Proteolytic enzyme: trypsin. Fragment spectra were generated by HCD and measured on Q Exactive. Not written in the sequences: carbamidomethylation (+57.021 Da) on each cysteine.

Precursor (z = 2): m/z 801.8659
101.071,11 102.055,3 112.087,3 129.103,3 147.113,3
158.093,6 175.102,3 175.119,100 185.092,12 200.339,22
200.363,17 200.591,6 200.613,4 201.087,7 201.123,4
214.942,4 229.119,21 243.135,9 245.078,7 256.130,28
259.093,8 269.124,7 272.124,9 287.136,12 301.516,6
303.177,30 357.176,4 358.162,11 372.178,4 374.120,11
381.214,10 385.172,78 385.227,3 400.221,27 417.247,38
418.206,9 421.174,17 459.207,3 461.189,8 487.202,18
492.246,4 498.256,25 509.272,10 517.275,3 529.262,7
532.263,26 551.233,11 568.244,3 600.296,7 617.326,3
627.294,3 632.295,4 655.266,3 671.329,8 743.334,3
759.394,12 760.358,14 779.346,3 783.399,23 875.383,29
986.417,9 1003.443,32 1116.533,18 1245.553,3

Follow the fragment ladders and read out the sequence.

The neutral mass calculated from the precursor m/z 801.8659 and charge 2+ is 1601.717 Da.

y-ion ladder, read starting at the C-terminus, from H2O plus a proton (19.018):
y1 175.119: +156.101 = R
y2 303.177: +128.058 = Q
y3 418.206: +115.029 = D
y4 517.275: +99.069 = V
y5 632.295: +115.020 = D
y6 760.358: +128.063 = Q
y7 875.383: +115.025 = D
y8 1003.443: +128.060 = Q
y9 1116.533: +113.090 = L/I
MH+ - last y ion: 486.19 = an unassigned stretch

Reading from the N-terminal end, the b series starts at a proton (1.007):
b2 229.119: +228.112 = tentatively D + L/I, or E + V, or M + P, order unknown
b3 358.162: +129.043 = E
b4 487.202: +129.040 = E
b5 600.296: +113.094 = L/I

Partial sequence: <gap 228.112>EELQDQDVDQR. L = Leu or Ile.

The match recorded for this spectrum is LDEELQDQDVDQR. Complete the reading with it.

The gap of 228.112 is LD, calculated 228.111.
Total: 1601.717 Da calculated, 1601.717 Da from the precursor.

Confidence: 99%
Marked peaks: 175.12 is y1; 1003.44 is y8; 303.18 is y2; 875.38 is y7; 229.12 is b2; 1116.53 is y9; 487.20 is b4; 760.36 is y6; 101.07 is Q immonium; 358.16 is b3; 374.12 is int(DEE); 986.42 is y8-17; 418.21 is y3; 600.30 is b5; 158.09 is y1-17; 357.18 is int(LQD); 372.18 is int(EEL); 632.30 is y5; 201.12 is a2; 517.28 is y4; 743.33 is y6-17; 112.09 is R-17 immonium; 1245.55 is y10; 102.06 is E immonium; 459.21 is a4